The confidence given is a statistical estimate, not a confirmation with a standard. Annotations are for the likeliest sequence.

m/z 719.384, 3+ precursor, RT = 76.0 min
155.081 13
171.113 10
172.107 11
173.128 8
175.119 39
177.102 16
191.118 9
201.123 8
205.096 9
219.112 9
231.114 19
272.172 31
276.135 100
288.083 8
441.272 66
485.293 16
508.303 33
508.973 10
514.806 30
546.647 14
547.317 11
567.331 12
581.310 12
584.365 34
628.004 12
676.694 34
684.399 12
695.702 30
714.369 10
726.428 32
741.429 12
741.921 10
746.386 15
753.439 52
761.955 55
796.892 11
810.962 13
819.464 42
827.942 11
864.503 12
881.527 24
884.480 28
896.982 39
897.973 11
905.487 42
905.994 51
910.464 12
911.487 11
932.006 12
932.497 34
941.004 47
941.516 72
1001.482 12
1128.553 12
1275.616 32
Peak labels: 175.119 = y1 +R | 272.172 = y2 +P | 485.293 = y4 +GR | 584.365 = y5 +V | 881.527 = y8 +PSI | 441.272 = y8++ | 514.806 = y9++ +F | 726.428 = y13++ | 761.955 = y14++ +A | 819.464 = y15++ +D | 905.487 = y17++ +GD | 941.004 = y18++ +A | 676.694 = y19+++ +F | 695.702 = y20+++ +G | 276.135 = b3 +AGF | 1128.553 = b12 | 1275.616 = b13 +F | 567.331 = y5-NH3 | 864.503 = y8-NH3 | 753.439 = y14-NH3++ | 810.962 = y15-NH3++ | 896.982 = y17-NH3++ | 932.006 = y18-H2O++ | 932.497 = y18-NH3++ | 171.113 = internal AV | 173.128 = internal SI-CO | 177.102 = internal GF-CO | 191.118 = internal FA-CO | 201.123 = internal SI | 205.096 = internal GF | 219.112 = internal FA | 288.083 = internal GDD | 905.994 = y17++ isotope
Proposed peptide: AGFAGDDAPRAVFPSIVGRPR [0.99]
Mods: none; Explained intensity: 73%; Bond coverage: 13 of 20; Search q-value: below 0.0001; Order not shown by the fragments: G5-D6, P9-V12, P14-I16, G18-R19

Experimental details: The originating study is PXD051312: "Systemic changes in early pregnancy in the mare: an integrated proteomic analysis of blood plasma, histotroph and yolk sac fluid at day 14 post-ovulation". This one is from Equus caballus. The proteins were cleaved with trypsin. Precursors were fragmented using HCD.